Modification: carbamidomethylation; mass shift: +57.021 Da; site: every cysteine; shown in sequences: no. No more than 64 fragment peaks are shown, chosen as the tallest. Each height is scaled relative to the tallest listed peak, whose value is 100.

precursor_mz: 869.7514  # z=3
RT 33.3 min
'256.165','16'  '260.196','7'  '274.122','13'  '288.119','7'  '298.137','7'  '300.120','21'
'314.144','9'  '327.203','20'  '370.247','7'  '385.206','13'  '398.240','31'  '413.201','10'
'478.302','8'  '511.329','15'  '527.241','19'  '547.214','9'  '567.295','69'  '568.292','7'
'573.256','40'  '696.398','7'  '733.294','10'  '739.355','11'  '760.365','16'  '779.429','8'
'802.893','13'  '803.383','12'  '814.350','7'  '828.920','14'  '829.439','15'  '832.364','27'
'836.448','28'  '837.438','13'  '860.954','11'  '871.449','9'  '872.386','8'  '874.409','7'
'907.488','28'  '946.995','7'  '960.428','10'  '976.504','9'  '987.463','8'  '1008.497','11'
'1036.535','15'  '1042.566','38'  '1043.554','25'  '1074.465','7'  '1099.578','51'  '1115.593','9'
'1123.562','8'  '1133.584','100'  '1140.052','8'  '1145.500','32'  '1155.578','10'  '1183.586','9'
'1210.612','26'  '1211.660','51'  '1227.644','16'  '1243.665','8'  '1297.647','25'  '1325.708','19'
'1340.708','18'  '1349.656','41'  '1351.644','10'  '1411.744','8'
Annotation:
y2 +LK	260.196
y4 +FA	478.302
y7 +SDV	779.429
y8 +G	836.448
y9 +A	907.488
y10 +E	1036.535
y11 +P	1133.584
y11²⁺	567.295
y13 +SE	1349.656
b2 +LC	274.122
b5 +SGE	547.214
b6 +W	733.294
b7 +V	832.364
b9 +GA	960.428
b10 +N	1074.465
b11 +A	1145.500
b7-H2O	814.350
internal PEA	298.137
internal GANA	314.144
First choice: LCSGEWVGANAISEPEAGSDVFALK
Reliability: 0.99
PTMs: only the fixed ones; Matched intensity: 38%; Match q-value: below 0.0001; Protein match: Acyl-CoA dehydrogenase (MXAN_4304, Q1D4E4); Organism: Myxococcus xanthus; Order not shown by the fragments: L1-C2, S3-E5, G8-A9, S13-E14, S19-V21, F22-A23, L24-K25
Likely also present: AALAALQGPPDTIAAMVK [z=2] - b3 256.165, b4 327.203, b5 398.240, b8 696.398, y10 1042.566, y11 1099.578, y12 1227.644

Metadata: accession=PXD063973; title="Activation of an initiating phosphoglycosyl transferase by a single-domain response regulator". Sample from Myxococcus xanthus DK 1622. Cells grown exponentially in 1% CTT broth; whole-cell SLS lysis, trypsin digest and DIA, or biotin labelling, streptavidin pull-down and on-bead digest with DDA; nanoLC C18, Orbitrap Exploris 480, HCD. The sample: strain: DK1622 background; material: cells. Proteins were subjected to digestion with trypsin. The peptide ions were fragmented by HCD; the mass spectrometer was Orbitrap Exploris 480.